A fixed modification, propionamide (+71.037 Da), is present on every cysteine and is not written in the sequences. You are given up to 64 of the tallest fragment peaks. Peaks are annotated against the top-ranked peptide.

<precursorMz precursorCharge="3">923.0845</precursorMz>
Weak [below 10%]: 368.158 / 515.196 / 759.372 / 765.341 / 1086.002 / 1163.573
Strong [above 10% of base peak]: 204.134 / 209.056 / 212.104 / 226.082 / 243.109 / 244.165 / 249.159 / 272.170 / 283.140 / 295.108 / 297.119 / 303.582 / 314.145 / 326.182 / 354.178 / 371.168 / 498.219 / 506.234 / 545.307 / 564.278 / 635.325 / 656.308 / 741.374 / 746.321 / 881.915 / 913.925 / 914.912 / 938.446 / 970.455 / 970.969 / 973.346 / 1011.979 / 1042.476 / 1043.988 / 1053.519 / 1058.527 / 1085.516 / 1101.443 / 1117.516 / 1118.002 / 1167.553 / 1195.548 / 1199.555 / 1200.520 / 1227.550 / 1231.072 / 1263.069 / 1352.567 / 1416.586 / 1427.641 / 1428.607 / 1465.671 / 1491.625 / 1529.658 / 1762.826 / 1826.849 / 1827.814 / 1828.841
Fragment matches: 973.346 is y7, 1101.443 is y8, 1200.520 is y9, 1416.586 is y11, 1529.658 is y12, 765.341 is y12^2+, 1826.849 is y15, 913.925 is y15^2+, 970.455 is y16^2+, 1043.988 is y17^2+, 1117.516 is y18^2+, 1227.550 is y20^2+, 1263.069 is y21^2+, 243.109 is b2, 314.145 is b3, 371.168 is b4, 1465.671 is y12-64, 1011.979 is y17-64^2+, 1085.516 is y18-64^2+, 226.082 is b2-17, 297.119 is b3-17, 515.196 is GYFM[Oxidation] internal
Putative IDs:
- NQAGYFM[Oxidation]LPTVITDVKDESCCM[Oxidation]K - almost certain, 99%
Modified residues: oxidation on M7 and oxidation on M22 | Precursor error: -2.0 ppm | Share of listed intensity explained: 53% | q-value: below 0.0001 | Protein's organism: Bos taurus | Measured neutral mass: 2766.232 Da | Residues whose order the peaks leave open: N1-Q2, P9-V11, T13-D14, D17-K23

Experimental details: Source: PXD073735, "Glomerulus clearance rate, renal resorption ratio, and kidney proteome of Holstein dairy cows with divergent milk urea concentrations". Source species: Bos taurus. Sample conditions: strain: German Holstein; material: kidney cortex and medulla; medium: total mixed ration, 15% crude protein. Digestion of the proteins employed trypsin. Data were collected on Q Exactive HF.